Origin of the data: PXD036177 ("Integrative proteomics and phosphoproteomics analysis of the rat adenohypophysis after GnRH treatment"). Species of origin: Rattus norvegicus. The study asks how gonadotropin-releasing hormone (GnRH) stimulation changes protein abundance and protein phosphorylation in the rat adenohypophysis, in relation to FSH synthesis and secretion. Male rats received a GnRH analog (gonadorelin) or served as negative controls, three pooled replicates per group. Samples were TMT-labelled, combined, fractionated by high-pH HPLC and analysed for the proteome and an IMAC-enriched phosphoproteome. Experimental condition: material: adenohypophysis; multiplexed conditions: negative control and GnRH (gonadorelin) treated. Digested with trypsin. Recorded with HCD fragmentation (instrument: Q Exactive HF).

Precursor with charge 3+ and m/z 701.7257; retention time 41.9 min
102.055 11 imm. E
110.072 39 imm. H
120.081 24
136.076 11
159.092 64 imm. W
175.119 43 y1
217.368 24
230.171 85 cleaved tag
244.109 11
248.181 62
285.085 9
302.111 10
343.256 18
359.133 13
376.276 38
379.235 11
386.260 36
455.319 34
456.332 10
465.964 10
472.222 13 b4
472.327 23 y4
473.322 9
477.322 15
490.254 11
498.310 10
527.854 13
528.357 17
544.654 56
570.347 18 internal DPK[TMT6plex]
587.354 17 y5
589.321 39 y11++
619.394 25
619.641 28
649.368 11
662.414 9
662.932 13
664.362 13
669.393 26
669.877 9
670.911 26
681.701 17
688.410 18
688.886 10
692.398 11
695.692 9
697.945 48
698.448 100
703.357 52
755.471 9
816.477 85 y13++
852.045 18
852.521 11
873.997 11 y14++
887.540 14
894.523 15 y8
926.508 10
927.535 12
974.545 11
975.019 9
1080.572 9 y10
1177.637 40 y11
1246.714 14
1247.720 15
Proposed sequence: LGWDPK[TMT6plex]PGEGHLDALLR
Confidence in the match: very strong
Mods: a TMT 6/10/11-plex tag on K6 | Mass error: +3.7 ppm | Explained intensity: 34% | Bond coverage: 8 of 16 | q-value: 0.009 | Source protein: Aminopeptidase (Npepps, F1M9V7) | Organism: Rattus norvegicus | Neutral mass: 2102.155 Da